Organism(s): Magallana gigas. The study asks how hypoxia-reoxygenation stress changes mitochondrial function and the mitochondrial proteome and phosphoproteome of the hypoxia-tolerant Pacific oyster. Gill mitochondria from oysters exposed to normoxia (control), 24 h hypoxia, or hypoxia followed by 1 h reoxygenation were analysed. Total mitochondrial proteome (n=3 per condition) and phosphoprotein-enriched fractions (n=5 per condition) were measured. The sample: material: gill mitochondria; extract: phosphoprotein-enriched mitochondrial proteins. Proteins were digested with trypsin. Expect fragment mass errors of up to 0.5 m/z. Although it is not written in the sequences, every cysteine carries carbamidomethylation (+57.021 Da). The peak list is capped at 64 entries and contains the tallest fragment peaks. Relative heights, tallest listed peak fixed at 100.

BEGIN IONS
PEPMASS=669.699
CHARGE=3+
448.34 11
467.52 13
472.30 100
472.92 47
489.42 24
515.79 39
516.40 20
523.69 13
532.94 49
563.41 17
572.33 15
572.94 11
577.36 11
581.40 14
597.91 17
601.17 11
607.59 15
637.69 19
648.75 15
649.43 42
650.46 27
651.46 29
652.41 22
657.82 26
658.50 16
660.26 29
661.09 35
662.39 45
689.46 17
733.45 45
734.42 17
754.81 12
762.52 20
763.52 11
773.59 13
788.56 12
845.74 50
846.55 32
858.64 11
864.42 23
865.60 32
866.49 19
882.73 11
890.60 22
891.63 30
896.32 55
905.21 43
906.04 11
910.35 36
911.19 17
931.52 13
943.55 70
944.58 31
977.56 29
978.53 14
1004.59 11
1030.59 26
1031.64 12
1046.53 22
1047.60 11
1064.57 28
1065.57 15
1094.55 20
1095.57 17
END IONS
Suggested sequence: VVSQYSSLLSPLAVDAVMK
Certainty: high, 99%
Could also be: none
Calculated monoisotopic mass: 2006.0758 Da | Stretches of unproven order: S3-Y5, S6-L8, A16-V17, M18-K19
Assigned peaks: 472.30 is y9^2 | 943.55 is y9 | 532.94 is b10^2 | 662.39 is y6 | 733.45 is y7 | 905.21 is y17^2 | 515.79 is y10^2 | 865.60 is b17^2 | 846.55 is y8 | 944.58 is y9 isotope | 977.56 is b9 | 1064.57 is b10 | 1030.59 is y10 | 489.42 is b9^2 | 864.42 is b8 | 563.41 is y5 | 734.42 is y7 isotope | 572.33 is y11^2 or b11-H2O^2 | 1065.57 is b10 isotope | 581.40 is b11^2 | 978.53 is b9 isotope | 1031.64 is y10 isotope | 577.36 is b5 | 448.34 is y4